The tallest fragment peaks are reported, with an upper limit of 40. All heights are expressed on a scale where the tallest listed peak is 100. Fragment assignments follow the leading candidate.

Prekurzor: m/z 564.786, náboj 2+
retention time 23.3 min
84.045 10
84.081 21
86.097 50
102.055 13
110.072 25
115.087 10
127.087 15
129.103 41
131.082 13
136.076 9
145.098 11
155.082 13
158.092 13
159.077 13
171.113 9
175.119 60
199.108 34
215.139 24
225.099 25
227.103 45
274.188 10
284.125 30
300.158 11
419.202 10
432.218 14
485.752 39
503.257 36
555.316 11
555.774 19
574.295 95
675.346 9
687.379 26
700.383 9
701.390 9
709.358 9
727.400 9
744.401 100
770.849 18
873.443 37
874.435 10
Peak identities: y1 = 175.12 | y3 = 432.22 | y4 = 503.26 | y5 = 574.30 | y6 = 687.38 | y7 = 744.40 | y8 = 873.44 | y9 2+ = 485.75 | b2 = 159.08 | y1-NH3 = 158.09 | a2 = 131.08 | internal GP-CO = 127.09 | internal GP = 155.08 | internal GI = 171.11 | internal PE-CO = 199.11 | internal PE = 227.10 | internal GPE = 284.13 | internal EGI = 300.16 | immonium E-H2O = 84.05 | immonium L/I = 86.10 | immonium E = 102.06
Match: TGPEGIAAQER (very strong, 99%)
Modifications: none | Backbone bonds with an ion: 8 of 10 | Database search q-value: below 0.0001 | Protein: TatD family hydrolase (OGH68_14575, A0ABY6I6F9) | Protein positions: 145-155 | Protein's organism: Streptomyces peucetius | Order not fixed by the main ion series: T1-G2, Q9-E10

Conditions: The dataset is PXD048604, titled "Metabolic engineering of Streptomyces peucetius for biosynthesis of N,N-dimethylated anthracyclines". Sample source (organism): Streptomyces peucetius subsp. caesius. Enzyme used for proteolysis: trypsin. MS instrument: Q Exactive HF | fragmentation: HCD.